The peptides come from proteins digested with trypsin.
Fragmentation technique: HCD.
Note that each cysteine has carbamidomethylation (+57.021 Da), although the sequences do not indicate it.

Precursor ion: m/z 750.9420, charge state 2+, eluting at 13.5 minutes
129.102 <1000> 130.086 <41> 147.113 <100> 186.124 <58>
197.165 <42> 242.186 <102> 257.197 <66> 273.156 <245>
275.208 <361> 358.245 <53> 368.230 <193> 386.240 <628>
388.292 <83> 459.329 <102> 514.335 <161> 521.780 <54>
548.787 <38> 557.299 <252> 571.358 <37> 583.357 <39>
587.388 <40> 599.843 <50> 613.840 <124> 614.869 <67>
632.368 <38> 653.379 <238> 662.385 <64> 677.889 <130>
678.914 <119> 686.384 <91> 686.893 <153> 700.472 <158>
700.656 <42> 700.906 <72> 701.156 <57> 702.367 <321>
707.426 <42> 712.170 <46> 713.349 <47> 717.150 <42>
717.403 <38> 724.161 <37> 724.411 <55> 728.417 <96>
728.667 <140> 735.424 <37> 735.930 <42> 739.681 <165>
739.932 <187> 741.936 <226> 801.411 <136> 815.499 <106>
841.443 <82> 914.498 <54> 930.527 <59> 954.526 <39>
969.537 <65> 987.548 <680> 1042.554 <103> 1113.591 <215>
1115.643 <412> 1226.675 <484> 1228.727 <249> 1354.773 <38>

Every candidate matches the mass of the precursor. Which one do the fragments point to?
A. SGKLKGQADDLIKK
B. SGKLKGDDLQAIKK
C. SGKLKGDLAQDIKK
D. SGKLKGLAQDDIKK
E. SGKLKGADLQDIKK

Candidate B, SGKLKGDDLQAIKK.

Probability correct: 99%
Fragment matches:
- 129.102: y1-H2O
- 130.086: y1-NH3
- 147.113: y1
- 186.124: internal-GK
- 242.186: internal-KL
- 257.197: y2-H2O
- 273.156: b3
- 275.208: y2
- 358.245: a4
- 368.230: b4-H2O
- 386.240: b4
- 388.292: y3
- 459.329: y4
- 514.335: b5
- 521.780: b10²⁺
- 548.787: b11-NH3²⁺
- 557.299: b11²⁺
- 571.358: b6
- 587.388: y5
- 613.840: b12²⁺
- 614.869: y11²⁺
- 677.889: b13²⁺
- 678.914: y12²⁺
- 686.384: b7
- 700.472: y6
- 707.426: y13²⁺
- 741.936: precursor-H2O²⁺
- 801.411: b8
- 815.499: y7
- 914.498: b9
- 930.527: y8
- 969.537: y9-H2O
- 987.548: y9
- 1042.554: b10
- 1113.591: b11
- 1115.643: y10
- 1226.675: b12
- 1228.727: y11
- 1354.773: b13